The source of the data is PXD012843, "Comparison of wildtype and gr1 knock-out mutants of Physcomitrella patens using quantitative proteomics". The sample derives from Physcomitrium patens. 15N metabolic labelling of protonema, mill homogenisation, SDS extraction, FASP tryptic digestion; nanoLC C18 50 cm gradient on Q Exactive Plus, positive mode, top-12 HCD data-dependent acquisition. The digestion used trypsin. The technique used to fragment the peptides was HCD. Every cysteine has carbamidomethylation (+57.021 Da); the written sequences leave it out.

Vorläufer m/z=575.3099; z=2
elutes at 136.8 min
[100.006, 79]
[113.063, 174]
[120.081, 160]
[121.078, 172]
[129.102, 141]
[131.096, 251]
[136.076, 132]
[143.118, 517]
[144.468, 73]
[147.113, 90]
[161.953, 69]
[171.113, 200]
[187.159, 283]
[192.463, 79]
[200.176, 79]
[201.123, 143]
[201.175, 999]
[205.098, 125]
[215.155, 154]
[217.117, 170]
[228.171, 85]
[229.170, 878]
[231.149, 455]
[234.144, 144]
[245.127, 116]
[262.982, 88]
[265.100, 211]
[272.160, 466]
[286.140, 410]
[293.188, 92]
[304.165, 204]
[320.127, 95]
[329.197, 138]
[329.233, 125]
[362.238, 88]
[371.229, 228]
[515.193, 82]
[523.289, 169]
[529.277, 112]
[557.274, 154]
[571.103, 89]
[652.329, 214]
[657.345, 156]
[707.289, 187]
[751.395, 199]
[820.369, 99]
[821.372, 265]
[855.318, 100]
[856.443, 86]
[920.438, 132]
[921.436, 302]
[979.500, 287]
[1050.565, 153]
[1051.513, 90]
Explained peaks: 147.11 is y1 +K | 234.14 is y2 +S | 523.29 is y5 +AFA | 652.33 is y6 +E | 751.40 is y7 +V | 979.50 is y9 +DL | 1050.57 is y10 +A | 171.11 is b2 +VA | 286.14 is b3 +D | 129.10 is y1-H2O | 217.12 is y2-NH3 | 143.12 is a2 | 120.08 is imm(F)
Candidate: VADLVEAFASK
Estimated probability: 0.99
Lower-ranked matches: none
Modified residues: none | Formula: C52H84N12O17 | Precursor error: -2.2 ppm | Bonds covered: 8 of 10 | Organism: Physcomitrium patens | Observed mass: 1148.605 Da | Residues whose order the peaks leave open: A7-A9